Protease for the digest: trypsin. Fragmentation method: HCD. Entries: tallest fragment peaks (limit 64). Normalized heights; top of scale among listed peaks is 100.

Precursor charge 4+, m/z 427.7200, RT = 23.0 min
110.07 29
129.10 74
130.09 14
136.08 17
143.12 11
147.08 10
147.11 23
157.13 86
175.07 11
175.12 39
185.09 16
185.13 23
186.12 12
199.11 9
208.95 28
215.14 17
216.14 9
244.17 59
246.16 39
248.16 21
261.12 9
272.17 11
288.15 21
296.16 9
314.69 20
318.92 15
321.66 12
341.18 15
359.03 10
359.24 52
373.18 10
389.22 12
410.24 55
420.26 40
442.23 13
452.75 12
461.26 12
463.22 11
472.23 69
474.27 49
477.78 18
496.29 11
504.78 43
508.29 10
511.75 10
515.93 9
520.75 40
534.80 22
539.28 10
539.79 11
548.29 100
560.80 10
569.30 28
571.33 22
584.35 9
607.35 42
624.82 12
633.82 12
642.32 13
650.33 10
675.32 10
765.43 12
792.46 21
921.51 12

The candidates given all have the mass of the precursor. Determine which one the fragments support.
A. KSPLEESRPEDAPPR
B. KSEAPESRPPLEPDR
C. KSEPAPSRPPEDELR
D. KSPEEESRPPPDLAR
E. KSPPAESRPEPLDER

D (KSPEEESRPPPDLAR). Per candidate, the matched b and y ions number 3 for A, 3 for B, 4 for C, 13 for D and 3 for E.

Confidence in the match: 99%
Marked peaks:
| m/z | ion |
|---|---|
| 472.23 | b8 2+ |
| 359.24 | y3 |
| 474.27 | y4 |
| 504.78 | y9 2+ |
| 520.75 | b9 2+ |
| 175.12 | y1 |
| 246.16 | y2 |
| 569.30 | y10 2+ |
| 442.23 | b4 |
| 633.82 | y11 2+ |
| 765.43 | y7 |
| 452.75 | y8-NH3 2+ |
| 624.82 | y11-H2O 2+ |
| 463.22 | b8-H2O 2+ |
| 675.32 | b12 2+ |
| 373.18 | int. ESR |
| 511.75 | b9-H2O 2+ |
| 199.11 | b2-NH3 |
| 216.14 | b2 |
| 296.16 | b3-NH3 |